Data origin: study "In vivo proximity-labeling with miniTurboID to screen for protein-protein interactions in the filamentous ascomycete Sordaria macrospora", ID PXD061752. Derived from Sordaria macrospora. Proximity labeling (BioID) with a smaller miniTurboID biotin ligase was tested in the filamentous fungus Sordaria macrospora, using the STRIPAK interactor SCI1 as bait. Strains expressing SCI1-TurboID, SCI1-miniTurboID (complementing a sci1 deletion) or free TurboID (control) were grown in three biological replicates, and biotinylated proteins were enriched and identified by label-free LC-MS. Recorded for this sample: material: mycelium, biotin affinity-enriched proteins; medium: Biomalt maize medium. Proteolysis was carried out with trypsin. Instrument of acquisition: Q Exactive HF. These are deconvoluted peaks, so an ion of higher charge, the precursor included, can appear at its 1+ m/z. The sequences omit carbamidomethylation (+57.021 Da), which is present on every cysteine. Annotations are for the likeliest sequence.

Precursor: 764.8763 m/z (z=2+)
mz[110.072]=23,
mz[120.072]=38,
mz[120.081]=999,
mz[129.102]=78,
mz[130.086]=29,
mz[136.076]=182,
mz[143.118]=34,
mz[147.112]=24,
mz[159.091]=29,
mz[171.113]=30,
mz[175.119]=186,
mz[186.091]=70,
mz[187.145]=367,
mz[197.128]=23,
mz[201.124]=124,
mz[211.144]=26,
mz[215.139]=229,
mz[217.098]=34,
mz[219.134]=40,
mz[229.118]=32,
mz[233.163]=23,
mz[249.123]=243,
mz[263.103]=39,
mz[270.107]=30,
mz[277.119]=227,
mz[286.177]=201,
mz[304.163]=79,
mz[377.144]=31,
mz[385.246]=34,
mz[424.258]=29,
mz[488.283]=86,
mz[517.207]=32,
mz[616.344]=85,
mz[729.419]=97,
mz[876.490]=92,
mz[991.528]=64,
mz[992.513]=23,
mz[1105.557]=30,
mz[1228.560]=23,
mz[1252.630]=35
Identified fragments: 120.08 -> immonium F | 175.12 -> y1+ | 249.12 -> a2+ | 263.10 -> int DF | 277.12 -> b2+ | 304.16 -> y2+ | 377.14 -> int FND | 488.28 -> y4+ | 616.34 -> y5+ | 729.42 -> y6+ | 876.49 -> y7+ | 991.53 -> y8+ | 1105.56 -> y9+ | 1252.63 -> y10+
Best candidate: FEFNDFLQAIER
Est. probability: 99%
Molecular formula: C71H101N17O21 | Calculated mass: 1527.7358 Da | Bonds covered: 9 of 11 | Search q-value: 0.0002 | Species: Sordaria macrospora | Observed mass: 1527.738 Da